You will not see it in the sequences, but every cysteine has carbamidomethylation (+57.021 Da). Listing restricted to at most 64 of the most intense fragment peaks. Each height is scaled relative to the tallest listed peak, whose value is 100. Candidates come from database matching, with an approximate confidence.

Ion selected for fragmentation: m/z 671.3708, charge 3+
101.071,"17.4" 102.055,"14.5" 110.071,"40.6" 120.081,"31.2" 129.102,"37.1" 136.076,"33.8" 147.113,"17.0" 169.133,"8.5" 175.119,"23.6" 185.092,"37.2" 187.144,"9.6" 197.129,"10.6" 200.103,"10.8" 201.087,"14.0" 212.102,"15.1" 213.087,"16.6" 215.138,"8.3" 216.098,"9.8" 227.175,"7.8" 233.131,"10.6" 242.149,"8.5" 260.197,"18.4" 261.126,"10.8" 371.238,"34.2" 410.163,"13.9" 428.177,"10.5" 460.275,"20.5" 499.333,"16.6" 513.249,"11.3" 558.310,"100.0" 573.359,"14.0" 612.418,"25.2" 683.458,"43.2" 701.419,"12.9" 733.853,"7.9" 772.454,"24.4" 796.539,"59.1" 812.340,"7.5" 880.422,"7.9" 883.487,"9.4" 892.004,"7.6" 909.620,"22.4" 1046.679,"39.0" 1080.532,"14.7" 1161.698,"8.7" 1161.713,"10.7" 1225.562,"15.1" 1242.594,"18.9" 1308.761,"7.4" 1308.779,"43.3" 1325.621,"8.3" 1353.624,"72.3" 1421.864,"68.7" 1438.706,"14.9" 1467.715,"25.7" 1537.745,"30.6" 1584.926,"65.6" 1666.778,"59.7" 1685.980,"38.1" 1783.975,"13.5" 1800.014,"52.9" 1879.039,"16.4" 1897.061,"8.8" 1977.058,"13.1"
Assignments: 175.119 (y1 +R), 371.238 (y3 +PV), 499.333 (y4 +K), 612.418 (y5 +L), 683.458 (y6 +A), 796.539 (y7 +L), 909.620 (y8 +L), 1046.679 (y9 +H), 1161.713 (y10 +D), 1308.779 (y11 +F), 1421.864 (y12 +L), 1584.926 (y13 +Y), 1685.980 (y14 +T), 1800.014 (y15 +N), 1897.061 (y16 +P), 213.087 (b2 +DP), 428.177 (b4 +NT), 892.004 (y15-NH3 2+), 1879.039 (y16-H2O), 410.163 (b4-H2O), 185.092 (a2), 169.133 (internal PV-CO), 197.129 (internal PV), 212.102 (internal PN), 216.098 (internal NT), 227.175 (internal LL), 513.249 (internal LFDH), 110.071 (H immonium), 120.081 (F immonium), 136.076 (Y immonium)
Possible peptides:
* DPNTYLFDHLLALKPVR, 99%
Formula: C94H146N24O25; Theoretical neutral mass: 2011.0891 Da; Precursor error: +0.7 ppm; Matched intensity: 55%; Backbone bonds with an ion: 15 of 16; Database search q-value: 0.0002; Source protein: Eukaryotic translation initiation factor 3 subunit M (eif3m, Q7T3B0); Protein positions: 214-230; Protein's organism: Danio rerio; Precursor neutral mass: 2011.091 Da; Order taken from the database: P15-V16

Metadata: Organism of origin: Danio rerio. Proteolytic enzyme: trypsin. Acquisition instrument: Q Exactive. Where isotope peaks gave a fragment's charge, it was converted to its singly charged m/z.